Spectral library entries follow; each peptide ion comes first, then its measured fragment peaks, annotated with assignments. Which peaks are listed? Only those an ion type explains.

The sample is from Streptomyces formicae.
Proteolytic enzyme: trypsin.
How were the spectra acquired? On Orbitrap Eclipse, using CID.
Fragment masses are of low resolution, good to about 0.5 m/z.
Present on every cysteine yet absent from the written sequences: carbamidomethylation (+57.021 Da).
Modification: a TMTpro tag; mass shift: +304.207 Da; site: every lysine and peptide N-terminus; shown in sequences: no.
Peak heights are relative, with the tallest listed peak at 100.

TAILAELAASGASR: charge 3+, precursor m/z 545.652
262.0 10 y2
333.2 12 y3
390.2 70 y4
391.1 8 y4+i
452.2 53 b6²⁺
477.2 33 y5 or b2
508.8 100 b7²⁺
530.2 11 y6-H2O
579.9 78 y12²⁺ or b9²⁺
601.3 5 y7-H2O
619.3 28 y7
623.4 94 b10²⁺
642.9 17 b11-H2O²⁺
675.5 19 a4
687.4 27 b12²⁺
703.5 6 b4
730.9 9 b13²⁺
903.5 10 b6
Conf.: 0.99

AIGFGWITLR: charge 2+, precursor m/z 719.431
348.2 15 a1
376.2 61 b1
489.4 37 b2
693.5 33 b4
710.5 43 precursor-H2O²⁺
745.5 18 y6
750.5 36 b5
892.5 16 y7
908.5 8 a6
936.4 26 b6
949.6 100 y8
1049.6 37 b7
1062.6 89 y9
1063.6 11 y9+i
1132.6 7 b8-H2O
1150.7 29 b8
1245.8 16 b9-H2O
1263.7 17 b9
Conf.: 0.99

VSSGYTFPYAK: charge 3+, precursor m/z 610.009
391.7 100 y4²⁺
441.2 10 b6-H2O²⁺
450.3 10 b6²⁺
451.2 44 y1
452.4 17 y1+i
465.2 15 y5²⁺
514.8 91 b7-H2O²⁺
522.3 25 y2
523.8 25 b7²⁺
572.2 16 b8²⁺
653.9 16 b9²⁺
685.4 18 y3
689.4 40 b10²⁺
782.5 70 y4
783.4 11 y4+i
881.5 12 b6-H2O
899.4 11 b6
1046.5 42 b7
1047.5 24 b7+i
Conf.: 0.99

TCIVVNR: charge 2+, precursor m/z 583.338
175.0 7 y1
272.1 18 y2-NH3
371.2 14 y3-NH3
388.3 13 y3
406.2 20 b1
487.3 11 y4
566.2 25 b2
574.3 71 precursor-H2O²⁺
679.2 18 b3
760.4 26 y6
778.5 100 b4
877.5 65 b5
991.6 66 b6
992.4 10 b6+i
Conf.: 0.99

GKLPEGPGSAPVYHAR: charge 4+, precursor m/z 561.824
371.7 52 y6²⁺ or y11³⁺
407.2 10 y7²⁺
454.3 56 b3²⁺
528.0 9 y10²⁺
546.3 14 y4
547.3 6 y4+i
567.3 25 b5²⁺
595.8 45 b6²⁺
645.3 5 y5
673.0 9 b8²⁺
707.4 19 b9-H2O²⁺
716.4 9 b9²⁺
742.5 100 y6
743.4 30 y6+i
751.9 50 b10²⁺
813.4 6 y7
Conf.: 0.99